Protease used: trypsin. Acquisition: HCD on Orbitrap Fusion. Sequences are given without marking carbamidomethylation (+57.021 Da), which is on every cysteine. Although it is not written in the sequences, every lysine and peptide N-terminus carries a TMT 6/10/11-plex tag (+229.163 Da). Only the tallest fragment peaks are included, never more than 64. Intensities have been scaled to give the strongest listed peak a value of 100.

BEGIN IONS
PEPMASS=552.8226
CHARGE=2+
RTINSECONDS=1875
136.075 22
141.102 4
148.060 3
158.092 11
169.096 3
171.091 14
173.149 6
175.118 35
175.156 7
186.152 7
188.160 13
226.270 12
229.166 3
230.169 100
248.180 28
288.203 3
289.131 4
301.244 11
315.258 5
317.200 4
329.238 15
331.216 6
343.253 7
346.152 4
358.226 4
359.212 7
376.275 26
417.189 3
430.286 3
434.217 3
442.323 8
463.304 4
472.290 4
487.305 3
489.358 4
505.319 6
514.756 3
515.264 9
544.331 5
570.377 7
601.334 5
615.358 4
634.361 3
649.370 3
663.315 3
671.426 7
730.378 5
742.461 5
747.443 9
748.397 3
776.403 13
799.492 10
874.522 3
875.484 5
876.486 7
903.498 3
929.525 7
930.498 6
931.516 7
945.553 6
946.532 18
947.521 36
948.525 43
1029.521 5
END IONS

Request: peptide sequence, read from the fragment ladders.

Precursor m/z 552.8226, charge 2+, neutral mass 1103.631 Da.

y series, read from the C-terminus, starting from water plus a proton (19.018):
y1 175.118: +156.100 = R
y? 434.217: +259.099 = tentatively C(+57.02) + V, or M + Q, order unknown
y? 663.315: +229.098 = tentatively Q + T, order unknown
y? 776.403: +113.088 = L/I
End of the y ladder to MH+: 328.23 = V with the terminal +229.16

From the N-terminus, the b series, with one proton (1.007) as its origin:
b1 329.238: +328.231 = V with the terminal +229.16
b2 442.323: +113.085 = L/I
b3 570.377: +128.054 = Q
b4 671.426: +101.049 = T
b5 742.461: +71.035 = A
b6 799.492: +57.031 = G
Spacing between the final b ion and MH+ minus water: 287.14 = tentatively M + R, or T + W, order unknown

Joining the ladders at b 799.492 and y 175.118: 131.04 = M

Peptide: VLQTAGMR | calculated mass: 1103.632 Da. The mass differences alone cannot distinguish L from I.

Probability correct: 0.99
Peak identities: 175.118 = y1, 434.217 = y4, 663.315 = y6, 776.403 = y7, 329.238 = b1, 442.323 = b2, 570.377 = b3, 671.426 = b4, 742.461 = b5, 799.492 = b6, 158.092 = y1-NH3, 289.131 = y2-NH3, 346.152 = y3-NH3, 417.189 = y4-NH3, 301.244 = a1, 230.169 = tag ion